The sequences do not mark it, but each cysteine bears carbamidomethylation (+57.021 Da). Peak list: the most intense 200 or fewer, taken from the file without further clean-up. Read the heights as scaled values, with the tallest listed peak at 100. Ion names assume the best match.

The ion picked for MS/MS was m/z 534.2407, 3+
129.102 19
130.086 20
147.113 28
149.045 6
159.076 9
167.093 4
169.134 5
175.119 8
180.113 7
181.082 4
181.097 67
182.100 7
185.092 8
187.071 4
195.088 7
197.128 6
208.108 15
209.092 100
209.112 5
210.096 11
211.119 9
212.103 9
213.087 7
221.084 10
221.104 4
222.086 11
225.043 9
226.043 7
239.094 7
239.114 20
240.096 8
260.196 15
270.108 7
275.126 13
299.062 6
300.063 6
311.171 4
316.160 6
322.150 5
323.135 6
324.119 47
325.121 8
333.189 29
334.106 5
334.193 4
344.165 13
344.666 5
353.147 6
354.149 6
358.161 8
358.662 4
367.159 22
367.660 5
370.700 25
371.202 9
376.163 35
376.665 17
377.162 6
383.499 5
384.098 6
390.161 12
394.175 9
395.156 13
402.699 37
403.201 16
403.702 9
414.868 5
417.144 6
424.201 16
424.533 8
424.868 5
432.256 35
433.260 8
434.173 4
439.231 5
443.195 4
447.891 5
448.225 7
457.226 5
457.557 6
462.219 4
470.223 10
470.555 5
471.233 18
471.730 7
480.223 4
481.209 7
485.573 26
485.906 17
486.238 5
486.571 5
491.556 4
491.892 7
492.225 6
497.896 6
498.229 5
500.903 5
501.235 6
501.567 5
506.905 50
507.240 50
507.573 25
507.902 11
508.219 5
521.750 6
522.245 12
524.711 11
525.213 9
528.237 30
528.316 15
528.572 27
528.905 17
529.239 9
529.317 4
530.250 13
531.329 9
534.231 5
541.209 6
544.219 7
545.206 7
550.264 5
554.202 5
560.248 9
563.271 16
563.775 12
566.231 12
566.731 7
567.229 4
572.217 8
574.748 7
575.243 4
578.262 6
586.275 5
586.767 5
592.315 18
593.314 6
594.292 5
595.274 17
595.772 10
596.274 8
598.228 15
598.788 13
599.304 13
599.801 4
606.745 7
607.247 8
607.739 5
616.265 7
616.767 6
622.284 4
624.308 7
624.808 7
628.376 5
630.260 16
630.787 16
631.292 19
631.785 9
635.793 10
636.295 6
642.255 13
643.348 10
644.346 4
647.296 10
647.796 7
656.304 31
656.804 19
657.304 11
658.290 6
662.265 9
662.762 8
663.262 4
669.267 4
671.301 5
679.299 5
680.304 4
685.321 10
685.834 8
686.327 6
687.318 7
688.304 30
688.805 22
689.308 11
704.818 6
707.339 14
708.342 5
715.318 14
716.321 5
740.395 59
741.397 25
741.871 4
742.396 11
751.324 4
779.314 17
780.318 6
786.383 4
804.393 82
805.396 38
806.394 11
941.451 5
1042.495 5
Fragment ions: no ion series assigned
Match: no reliable match
Precursor neutral mass: 1599.700 Da

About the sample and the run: Proteins were cut into peptides with trypsin. Precursors were fragmented using HCD; instrument: Q Exactive.